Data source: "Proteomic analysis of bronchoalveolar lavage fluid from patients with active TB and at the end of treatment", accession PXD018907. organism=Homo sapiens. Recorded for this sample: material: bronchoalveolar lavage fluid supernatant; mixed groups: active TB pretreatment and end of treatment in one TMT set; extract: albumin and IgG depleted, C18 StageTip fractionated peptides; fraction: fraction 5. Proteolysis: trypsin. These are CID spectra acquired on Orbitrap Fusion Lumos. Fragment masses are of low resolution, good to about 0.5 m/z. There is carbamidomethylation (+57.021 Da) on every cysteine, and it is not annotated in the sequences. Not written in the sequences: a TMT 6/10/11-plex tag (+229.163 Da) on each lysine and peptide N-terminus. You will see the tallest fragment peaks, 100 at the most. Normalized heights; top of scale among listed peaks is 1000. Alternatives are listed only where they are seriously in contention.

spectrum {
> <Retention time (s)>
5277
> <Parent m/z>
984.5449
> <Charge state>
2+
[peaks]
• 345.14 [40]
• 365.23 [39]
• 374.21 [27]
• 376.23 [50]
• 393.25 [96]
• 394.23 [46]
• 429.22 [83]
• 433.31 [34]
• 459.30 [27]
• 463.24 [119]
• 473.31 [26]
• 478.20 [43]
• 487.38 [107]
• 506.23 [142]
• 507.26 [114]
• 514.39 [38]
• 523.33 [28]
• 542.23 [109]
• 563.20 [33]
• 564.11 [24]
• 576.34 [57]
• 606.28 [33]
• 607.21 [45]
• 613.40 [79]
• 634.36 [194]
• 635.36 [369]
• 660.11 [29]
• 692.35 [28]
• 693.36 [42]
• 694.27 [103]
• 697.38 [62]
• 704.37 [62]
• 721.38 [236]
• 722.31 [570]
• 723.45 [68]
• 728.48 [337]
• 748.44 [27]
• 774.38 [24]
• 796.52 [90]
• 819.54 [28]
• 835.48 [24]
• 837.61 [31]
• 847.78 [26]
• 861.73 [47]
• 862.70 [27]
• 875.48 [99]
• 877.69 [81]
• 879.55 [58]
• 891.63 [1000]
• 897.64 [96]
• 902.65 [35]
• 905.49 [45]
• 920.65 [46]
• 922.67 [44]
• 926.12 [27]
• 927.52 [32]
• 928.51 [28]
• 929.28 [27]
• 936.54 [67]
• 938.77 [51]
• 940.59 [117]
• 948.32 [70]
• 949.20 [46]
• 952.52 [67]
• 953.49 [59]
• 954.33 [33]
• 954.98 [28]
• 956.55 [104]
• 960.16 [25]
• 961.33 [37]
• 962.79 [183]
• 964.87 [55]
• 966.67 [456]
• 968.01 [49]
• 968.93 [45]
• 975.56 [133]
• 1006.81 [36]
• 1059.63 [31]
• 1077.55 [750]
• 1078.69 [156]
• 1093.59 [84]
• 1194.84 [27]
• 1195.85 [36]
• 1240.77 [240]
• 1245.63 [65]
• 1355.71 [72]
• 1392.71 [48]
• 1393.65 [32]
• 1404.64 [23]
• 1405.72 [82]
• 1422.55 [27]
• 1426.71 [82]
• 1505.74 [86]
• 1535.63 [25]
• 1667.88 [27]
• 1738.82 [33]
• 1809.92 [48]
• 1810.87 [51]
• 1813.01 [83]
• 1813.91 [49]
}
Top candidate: AQIADFSDPAFISK - near certain, 99%
Molecular formula: C85[13C]8H144N18[15N]2O26
Theoretical neutral mass: 1967.0770 Da
Intensity explained: 41%
Cleavages seen: 11 of 13
Termini: one end was not made by the enzyme
Residues whose order the peaks leave open: S7-D8, P9-A10
Peak assignments:
y(1)	376.23
b(2)	429.22
y(2)	463.24
a(3)	514.39
b(3)	542.23
y(3)	576.34
b(4)	613.40
b(5)	728.48
b(6)	875.48
y(6)	891.63
prec-H2O²⁺	975.56
b(8)-H2O	1059.63
b(8)	1077.55
b(8) 13C	1078.69
y(8)	1093.59
y(9)	1240.77
b(10)	1245.63
y(10)	1355.71
b(11)	1392.71
b(11) 13C	1393.65
y(11)	1426.71
b(12)	1505.74
y(13)	1667.88